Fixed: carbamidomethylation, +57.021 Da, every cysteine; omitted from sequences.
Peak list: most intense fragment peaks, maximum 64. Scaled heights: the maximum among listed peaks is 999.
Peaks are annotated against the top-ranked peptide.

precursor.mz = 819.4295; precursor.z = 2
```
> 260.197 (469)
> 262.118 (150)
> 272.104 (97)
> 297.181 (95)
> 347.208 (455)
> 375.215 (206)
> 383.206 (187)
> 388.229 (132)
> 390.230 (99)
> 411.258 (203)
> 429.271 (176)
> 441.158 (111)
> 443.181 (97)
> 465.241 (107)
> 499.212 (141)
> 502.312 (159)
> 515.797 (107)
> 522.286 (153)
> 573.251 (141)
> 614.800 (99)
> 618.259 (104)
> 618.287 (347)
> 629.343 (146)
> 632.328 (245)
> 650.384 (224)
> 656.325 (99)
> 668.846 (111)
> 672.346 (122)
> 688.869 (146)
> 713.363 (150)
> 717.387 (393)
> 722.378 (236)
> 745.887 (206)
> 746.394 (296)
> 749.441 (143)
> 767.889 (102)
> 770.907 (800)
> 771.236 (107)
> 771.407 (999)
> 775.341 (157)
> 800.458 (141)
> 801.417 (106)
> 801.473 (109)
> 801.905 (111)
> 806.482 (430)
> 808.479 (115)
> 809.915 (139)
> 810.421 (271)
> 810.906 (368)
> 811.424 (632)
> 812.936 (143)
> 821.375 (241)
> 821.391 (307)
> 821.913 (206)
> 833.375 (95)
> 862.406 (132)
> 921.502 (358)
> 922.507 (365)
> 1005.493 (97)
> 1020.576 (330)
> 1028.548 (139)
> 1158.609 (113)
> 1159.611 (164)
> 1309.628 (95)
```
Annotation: y2 +LK at 260.197; y4 +FD at 522.286; y5 +K at 650.384; y6 +V at 749.441; y7 +G at 806.482; y8 +D at 921.502; y9 +V at 1020.576; y12++ +INE at 688.869; y13++ +G at 717.387; y14++ +G at 745.887; b3 +FGG at 262.118; b6 +INE at 618.287; b12++ at 632.328; precursor-H2O++ at 810.421; precursor-NH3++ at 810.906; y14++ isotope at 746.394; y8 isotope at 922.507
Leading candidate: FGGINEVDGVKFDLK - secure, 99%
Modified residues: none; Formula: C75H116N18O23; Precursor mass error: -1.0 ppm; Stretches of unproven order: I4-E6, L14-K15

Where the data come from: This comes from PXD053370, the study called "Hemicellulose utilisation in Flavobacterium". Sample: Flavobacterium sp. F52. Digestion of the proteins employed trypsin. Instrument for these spectra: Orbitrap Fusion.